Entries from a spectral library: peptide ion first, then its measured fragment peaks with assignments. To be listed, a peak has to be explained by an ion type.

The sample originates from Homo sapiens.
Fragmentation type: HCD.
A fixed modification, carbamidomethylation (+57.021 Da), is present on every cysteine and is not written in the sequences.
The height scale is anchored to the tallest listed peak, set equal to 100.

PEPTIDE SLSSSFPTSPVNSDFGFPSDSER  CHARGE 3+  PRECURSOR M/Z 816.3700
120.081/30% (imm. F)
173.128/10% (a2+)
175.119/5% (y1+)
201.123/7% (b2+)
207.113/3% (int. SF-CO)
235.107/5% (int. SF)
311.170/4% (int. PVN)
345.656/21% (y6++)
391.197/10% (y3+)
398.203/3% (int. SPVN)
419.193/4% (y7++)
444.208/3% (b5-H2O+)
482.261/4% (int. PTSPV)
506.220/3% (y4+)
513.232/6% (int. PVNSD)
581.291/3% (a6+)
591.276/7% (b6-H2O+)
593.249/9% (y5+)
596.303/3% (int. PTSPVN)
609.293/6% (b6+)
660.302/3% (int. PVNSDF)
690.304/100% (y6+)
777.349/6% (y14++)
837.371/13% (y7+)
876.405/3% (b9-H2O+)
877.375/4% (y8-NH3+)
894.393/36% (y8+)
919.915/11% (y17++)
1041.462/15% (y9+)
1156.486/5% (y10+)
1243.508/5% (y11+)
1357.566/6% (y12+)
How sure: 99%

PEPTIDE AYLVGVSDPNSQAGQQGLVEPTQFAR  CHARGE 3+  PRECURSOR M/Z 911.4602
207.113/15% (a2+)
235.107/39% (b2+)
246.155/5% (y2+)
348.191/42% (b3+)
360.191/8% (y6++)
393.226/5% (y3+)
419.263/6% (a4+)
427.192/4% (int. PNSQ)
447.259/6% (b4+)
476.289/4% (a5+)
504.284/17% (b5+)
575.356/9% (a6+)
603.356/18% (b6+)
719.383/100% (y6+)
805.401/4% (b8+)
831.395/5% (y7-NH3+)
848.424/70% (y7+)
947.492/67% (y8+)
964.482/15% (y18++)
1060.581/10% (y9+)
1117.600/56% (y10+)
1228.612/4% (y11-NH3+)
1231.585/4% (b12+)
1245.659/15% (y11+)
1322.642/4% (y25-NH3++)
1430.720/11% (y13+)
1501.795/6% (y14+)
How sure: 99%